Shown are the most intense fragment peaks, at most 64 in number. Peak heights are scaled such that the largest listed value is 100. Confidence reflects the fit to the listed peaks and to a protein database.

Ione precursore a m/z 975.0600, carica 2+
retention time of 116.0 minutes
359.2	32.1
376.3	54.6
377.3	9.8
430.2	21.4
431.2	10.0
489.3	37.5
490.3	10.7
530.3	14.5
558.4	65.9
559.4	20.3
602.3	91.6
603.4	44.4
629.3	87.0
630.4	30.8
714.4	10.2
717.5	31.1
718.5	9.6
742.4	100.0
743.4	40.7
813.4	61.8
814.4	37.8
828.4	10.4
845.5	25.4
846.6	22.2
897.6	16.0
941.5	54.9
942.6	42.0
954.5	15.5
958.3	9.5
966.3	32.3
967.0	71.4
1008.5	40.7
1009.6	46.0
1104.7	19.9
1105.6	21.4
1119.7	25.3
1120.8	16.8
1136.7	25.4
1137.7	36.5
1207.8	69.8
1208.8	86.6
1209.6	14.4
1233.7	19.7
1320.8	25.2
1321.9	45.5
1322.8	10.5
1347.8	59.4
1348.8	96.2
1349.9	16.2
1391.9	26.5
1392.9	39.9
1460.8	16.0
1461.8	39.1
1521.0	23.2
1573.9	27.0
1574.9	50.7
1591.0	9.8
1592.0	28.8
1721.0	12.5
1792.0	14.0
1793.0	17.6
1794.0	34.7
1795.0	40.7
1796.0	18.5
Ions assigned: 376.3 = y(1), 489.3 = y(2), 602.3 = y(3), 717.5 = y(4), 845.5 = y(5), 1008.5 = y(6), 1136.7 = y(7), 1207.8 = y(8), 1320.8 = y(9), 1391.9 = y(10), 1591.0 = y(12), 359.2 = b(1), 430.2 = b(2), 558.4 = b(3), 629.3 = b(4), 742.4 = b(5), 813.4 = b(6), 941.5 = b(7), 1104.7 = b(8), 1347.8 = b(10), 1460.8 = b(11), 1573.9 = b(12), 828.4 = y(5)-NH3, 1119.7 = y(7)-NH3, 530.3 = a(3), 714.4 = a(5), 966.3 = precursor-H2O++, 377.3 = y(1) isotope, 490.3 = y(2) isotope, 559.4 = b(3) isotope, 603.4 = y(3) isotope, 630.4 = b(4) isotope, 718.5 = y(4) isotope, 743.4 = b(5) isotope, 814.4 = b(6) isotope, 942.6 = b(7) isotope, 1120.8 = y(7)-NH3 isotope
Best match: (+229.16)-EAQALAQYQDILK(+229.16) (prob. 99%)
PTMs: a TMT 6/10/11-plex tag on the N-terminus and a TMT 6/10/11-plex tag on K13
Elemental formula: C82[13C]8H147N19[15N]2O26
Theoretical neutral mass: 1948.1035 Da
Backbone bonds with an ion: 12 of 12
From protein: protein-synthesizing GTPase (PAPYR_2584, A0ABQ8UPN2)
Position in protein: 227-239
Measured neutral mass: 1948.105 Da

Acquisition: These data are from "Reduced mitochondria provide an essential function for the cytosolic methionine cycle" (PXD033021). Sample species: Paratrimastix pyriformis. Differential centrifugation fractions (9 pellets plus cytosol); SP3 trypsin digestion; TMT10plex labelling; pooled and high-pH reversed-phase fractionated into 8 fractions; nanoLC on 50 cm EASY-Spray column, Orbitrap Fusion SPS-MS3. Recorded for this sample: material: cells; tmt channels: differential centrifugation subcellular fractions (LOPIT). Proteins were digested with trypsin. Setup: Orbitrap Fusion, CID. Fragments were measured at unit resolution, so match them within 0.5 m/z.